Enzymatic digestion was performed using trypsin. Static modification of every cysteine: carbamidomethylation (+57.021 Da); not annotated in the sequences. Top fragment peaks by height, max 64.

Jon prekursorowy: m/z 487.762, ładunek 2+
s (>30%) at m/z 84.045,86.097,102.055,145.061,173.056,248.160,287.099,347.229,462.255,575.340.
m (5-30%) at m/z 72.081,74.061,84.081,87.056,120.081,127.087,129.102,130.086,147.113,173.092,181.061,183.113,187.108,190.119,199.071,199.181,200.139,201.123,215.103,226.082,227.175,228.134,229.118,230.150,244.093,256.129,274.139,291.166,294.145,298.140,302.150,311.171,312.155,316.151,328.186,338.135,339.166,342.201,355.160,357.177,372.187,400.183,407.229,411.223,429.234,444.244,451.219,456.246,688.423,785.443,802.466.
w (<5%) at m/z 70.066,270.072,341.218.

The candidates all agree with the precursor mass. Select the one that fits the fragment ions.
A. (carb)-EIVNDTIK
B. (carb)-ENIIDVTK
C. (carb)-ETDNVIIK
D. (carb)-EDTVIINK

Answer: B ((carb)-ENIIDVTK). b and y ion matches: 3 for A, 10 for B, 3 for C and 3 for D.

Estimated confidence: 0.90
Annotation:
m/z 72.081: Imm-V
m/z 74.061: Imm-T
m/z 84.045: Imm-E-H2O
m/z 84.081: Imm-K-NH3
m/z 86.097: Imm-L/I
m/z 87.056: Imm-N
m/z 102.055: Imm-E
m/z 129.102: y1-H2O
m/z 130.086: y1-NH3
m/z 145.061: a1
m/z 147.113: y1
m/z 173.056: b1
m/z 183.113: int VT-H2O
m/z 187.108: int DV-CO
m/z 199.181: int II-CO
m/z 200.139: int NI-CO
m/z 201.123: int VT
m/z 215.103: int DV
m/z 227.175: int II
m/z 228.134: int NI
m/z 229.118: int ID
m/z 230.150: y2-H2O
m/z 248.160: y2
m/z 270.072: b2-NH3
m/z 287.099: b2
m/z 298.140: int DVT-H2O
m/z 316.151: int DVT
m/z 328.186: int IDV
m/z 341.218: int NII
m/z 342.201: int IID
m/z 347.229: y3
m/z 372.187: a3
m/z 400.183: b3
m/z 429.234: int IDVT
m/z 444.244: y4-H2O
m/z 456.246: int NIID
m/z 462.255: y4
m/z 575.340: y5
m/z 688.423: y6
m/z 785.443: y7-NH3
m/z 802.466: y7